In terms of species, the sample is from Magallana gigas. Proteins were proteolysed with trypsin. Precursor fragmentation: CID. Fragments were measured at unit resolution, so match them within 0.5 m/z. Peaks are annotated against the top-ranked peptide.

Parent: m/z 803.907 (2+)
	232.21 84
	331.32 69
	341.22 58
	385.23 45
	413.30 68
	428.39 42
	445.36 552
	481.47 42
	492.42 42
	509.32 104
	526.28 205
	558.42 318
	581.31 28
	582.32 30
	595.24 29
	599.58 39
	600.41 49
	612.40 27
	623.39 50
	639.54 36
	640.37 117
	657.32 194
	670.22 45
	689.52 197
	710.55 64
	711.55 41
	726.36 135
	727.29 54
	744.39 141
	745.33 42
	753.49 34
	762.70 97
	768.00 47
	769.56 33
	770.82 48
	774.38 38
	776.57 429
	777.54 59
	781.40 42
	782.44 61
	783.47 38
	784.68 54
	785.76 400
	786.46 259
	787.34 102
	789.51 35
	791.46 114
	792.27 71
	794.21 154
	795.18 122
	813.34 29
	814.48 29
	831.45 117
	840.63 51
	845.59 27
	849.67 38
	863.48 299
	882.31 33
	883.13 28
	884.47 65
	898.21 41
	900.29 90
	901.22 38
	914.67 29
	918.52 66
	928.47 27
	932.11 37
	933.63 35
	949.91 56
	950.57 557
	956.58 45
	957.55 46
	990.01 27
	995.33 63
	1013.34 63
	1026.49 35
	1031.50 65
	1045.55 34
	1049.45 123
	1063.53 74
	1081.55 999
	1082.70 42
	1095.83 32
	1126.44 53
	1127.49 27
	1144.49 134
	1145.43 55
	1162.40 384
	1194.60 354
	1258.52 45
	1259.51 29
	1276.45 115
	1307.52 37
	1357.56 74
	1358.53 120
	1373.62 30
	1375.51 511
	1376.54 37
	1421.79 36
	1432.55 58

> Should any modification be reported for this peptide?
The answer is no.

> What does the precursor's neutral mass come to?
1605.799 Da, calculated as (m/z − 1.00728) × 2.

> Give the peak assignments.
y2 +GR = 232.21, y3 +V = 331.32, y4 +N = 445.36, y5 +I = 558.42, y6 +M = 689.52, y7 +S = 776.57, y8 +S = 863.48, y9 +S = 950.57, y10 +M = 1081.55, y11 +I = 1194.60, y13 +NL = 1421.79, b4 = 413.30, b5 +I = 526.28, b6 +M = 657.32, b7 +S = 744.39, b8 +S = 831.45, b9 +S = 918.52, b10 +M = 1049.45, b11 +I = 1162.40, b12 +N = 1276.45, b13 +V = 1375.51, y10-H2O = 1063.53, b5-NH3 = 509.32, b6-NH3 = 640.37, b7-H2O = 726.36, b8-H2O = 813.34, b9-H2O = 900.29, b10-H2O = 1031.50, b11-H2O = 1144.49, b12-H2O = 1258.52, b13-NH3 = 1358.53, a4 = 385.23, b7 iso1 = 745.33, y7 iso1 = 777.54, b9-H2O iso1 = 901.22, y10 iso1 = 1082.70, b13 iso1 = 1376.54

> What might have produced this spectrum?
GQNLIMSSSMINVGR
Estimated probability: 0.99